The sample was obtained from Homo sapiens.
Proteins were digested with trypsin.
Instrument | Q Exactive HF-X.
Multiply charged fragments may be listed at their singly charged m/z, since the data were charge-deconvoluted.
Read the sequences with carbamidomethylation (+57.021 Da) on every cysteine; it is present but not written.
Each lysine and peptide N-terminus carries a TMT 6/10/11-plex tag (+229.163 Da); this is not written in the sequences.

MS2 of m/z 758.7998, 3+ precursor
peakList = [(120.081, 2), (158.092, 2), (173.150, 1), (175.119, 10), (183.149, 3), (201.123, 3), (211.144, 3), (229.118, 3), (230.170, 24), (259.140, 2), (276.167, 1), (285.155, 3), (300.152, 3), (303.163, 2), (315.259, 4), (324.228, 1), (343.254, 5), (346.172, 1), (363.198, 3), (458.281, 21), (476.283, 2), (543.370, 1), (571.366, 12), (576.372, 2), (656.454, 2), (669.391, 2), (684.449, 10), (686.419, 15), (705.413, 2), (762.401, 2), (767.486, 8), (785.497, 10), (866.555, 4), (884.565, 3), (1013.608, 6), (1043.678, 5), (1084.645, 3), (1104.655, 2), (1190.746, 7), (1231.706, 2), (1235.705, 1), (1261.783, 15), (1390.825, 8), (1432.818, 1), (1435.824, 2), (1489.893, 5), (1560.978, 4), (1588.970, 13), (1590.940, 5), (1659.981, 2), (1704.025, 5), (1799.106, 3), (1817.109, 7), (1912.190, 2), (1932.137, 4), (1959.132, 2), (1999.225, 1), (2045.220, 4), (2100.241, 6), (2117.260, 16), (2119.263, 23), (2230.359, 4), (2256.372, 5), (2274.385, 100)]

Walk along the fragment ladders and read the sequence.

The precursor at m/z 758.7998, charge 3+, has a neutral mass of 2273.378 Da.

Reading the y ions from the C-terminus, with water plus a proton (19.018) as the start:
y1 175.119: +156.101 = R
y2 276.167: +101.048 = T
y3 363.198: +87.031 = S
y4 476.283: +113.085 = L/I
y6 686.419: +210.136 = possibly L/I + P (order not shown)
y7 1043.678: +357.259 = K(+229.16)
y8 1190.746: +147.068 = F
y9 1261.783: +71.037 = A
y10 1390.825: +129.042 = E
y11 1489.893: +99.068 = V
y12 1590.940: +101.047 = T
y13 1704.025: +113.085 = L/I
y14 1817.109: +113.084 = L/I
y15 1932.137: +115.028 = D
Subtracting the last y ion from MH+: 342.25 = L/I with the terminal +229.16

Reading the b ions from the N-terminus, with a proton (1.007) as the start:
b1 343.254: +342.247 = L/I with the terminal +229.16
b2 458.281: +115.027 = D
b3 571.366: +113.085 = L/I
b4 684.449: +113.083 = L/I
b5 785.497: +101.048 = T
b6 884.565: +99.068 = V
b7 1013.608: +129.043 = E
b8 1084.645: +71.037 = A
b9 1231.706: +147.061 = F
b10 1588.970: +357.264 = K(+229.16)
b12 1799.106: +210.136 = possibly L/I + P (order not shown)
b13 1912.190: +113.084 = L/I
b14 1999.225: +87.035 = S
Final b -> MH+ less water: 257.15 = possibly R + T (order not shown)

The steps fix LDLLTVEAFK<210.136>LSTR, where a mass stands for residues that they leave open. L is written for L/I.

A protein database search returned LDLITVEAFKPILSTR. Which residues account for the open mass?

210.136: PI, 210.137 by calculation
Its calculated mass is 2273.376 Da, and the precursor gives 2273.378.

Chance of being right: 0.99
Fragment annotation: 2274.385 prec; 230.170 whole tag; 458.281 b2; 1261.783 y9; 686.419 y6; 1588.970 b10; 571.366 b3; 175.119 y1; 684.449 b4; 785.497 b5; 1390.825 y10; 767.486 b5-18; 1817.109 y14; 1190.746 y8; 1013.608 b7; 343.254 b1; 1590.940 y12; 1704.025 y13; 1489.893 y11; 1043.678 y7; 1932.137 y15; 1560.978 a10; 315.259 a1; 866.555 b6-18; 211.144 int. PI; 1799.106 b12; 884.565 b6; 300.152 int. VEA; 1084.645 b8; 229.118 int. DL; 183.149 int. PI-28; 363.198 y3; 201.123 int. TV; 120.081 imm(F); 1231.706 b9; 158.092 y1-17; 476.283 y4; 576.372 int. AFK; 705.413 int. EAFK; 669.391 y6-17; 656.454 a4; 1912.190 b13; 259.140 y2-17; 324.228 int. PIL; 276.167 y2; 346.172 y3-17; 1999.225 b14; 543.370 a3